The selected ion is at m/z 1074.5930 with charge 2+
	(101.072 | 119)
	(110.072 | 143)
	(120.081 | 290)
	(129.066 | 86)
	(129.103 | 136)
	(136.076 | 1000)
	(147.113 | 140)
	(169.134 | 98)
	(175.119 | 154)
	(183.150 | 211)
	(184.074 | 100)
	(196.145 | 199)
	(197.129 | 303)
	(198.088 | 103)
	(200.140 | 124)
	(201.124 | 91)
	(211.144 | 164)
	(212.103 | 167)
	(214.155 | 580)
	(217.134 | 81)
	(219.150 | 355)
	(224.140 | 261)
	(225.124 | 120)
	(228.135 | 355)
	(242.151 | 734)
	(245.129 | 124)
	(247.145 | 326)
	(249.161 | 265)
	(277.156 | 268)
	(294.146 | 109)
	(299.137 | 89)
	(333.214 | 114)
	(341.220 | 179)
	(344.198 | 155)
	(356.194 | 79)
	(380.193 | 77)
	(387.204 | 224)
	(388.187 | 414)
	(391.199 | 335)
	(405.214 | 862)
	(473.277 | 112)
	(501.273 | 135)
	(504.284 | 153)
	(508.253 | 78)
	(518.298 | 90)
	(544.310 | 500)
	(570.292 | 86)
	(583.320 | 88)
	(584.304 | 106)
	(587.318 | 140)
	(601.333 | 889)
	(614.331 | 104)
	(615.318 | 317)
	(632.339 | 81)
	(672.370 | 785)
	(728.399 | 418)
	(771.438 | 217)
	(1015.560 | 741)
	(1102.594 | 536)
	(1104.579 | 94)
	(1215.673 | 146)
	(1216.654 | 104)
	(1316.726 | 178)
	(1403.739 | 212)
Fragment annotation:
147.113  y1 +K
333.214  y3 +SV
544.310  y5 +PN
601.333  y6 +G
672.370  y7 +A
771.438  y8 +V
1015.560  y10 +PF
1102.594  y11 +S
1215.673  y12 +L
1316.726  y13 +T
242.151  b2 +QL
405.214  b3 +Y
518.298  b4 +L
632.339  b5 +N
129.103  y1-H2O
583.320  y6-H2O
584.304  y6-NH3
224.140  b2-H2O
225.124  b2-NH3
387.204  b3-H2O
388.187  b3-NH3
501.273  b4-NH3
614.331  b5-H2O
615.318  b5-NH3
728.399  b6-NH3
101.072  a1
214.155  a2
129.066  AG internal
200.140  LN-CO internal
201.124  LS internal
212.103  PN internal
217.134  PF-CO internal
219.150  FV-CO internal
228.135  LN internal
245.129  PF internal
247.145  FV internal
249.161  LY-CO internal
277.156  LY internal
299.137  PNS internal
341.220  LNL internal
344.198  PFV internal
391.199  YLN internal
504.284  LYLN internal
120.081  F immonium
136.076  Y immonium
Candidate sequences: {"QLYLNLSTLSPFVAGPNSVK": "99%"}
PTMs: none | Molecular formula: C99H158N24O29 | Calculated mass: 2147.1627 Da | Mass error: +4.1 ppm | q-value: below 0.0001 | Protein match: Homoaconitase, mitochondrial (lys-4, Q870W1) | Protein positions: 357-376 | Taxon: Neurospora crassa

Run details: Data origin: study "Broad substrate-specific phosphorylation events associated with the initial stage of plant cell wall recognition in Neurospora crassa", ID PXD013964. The biological material was derived from Neurospora crassa. Protease: trypsin. Run on Q Exactive.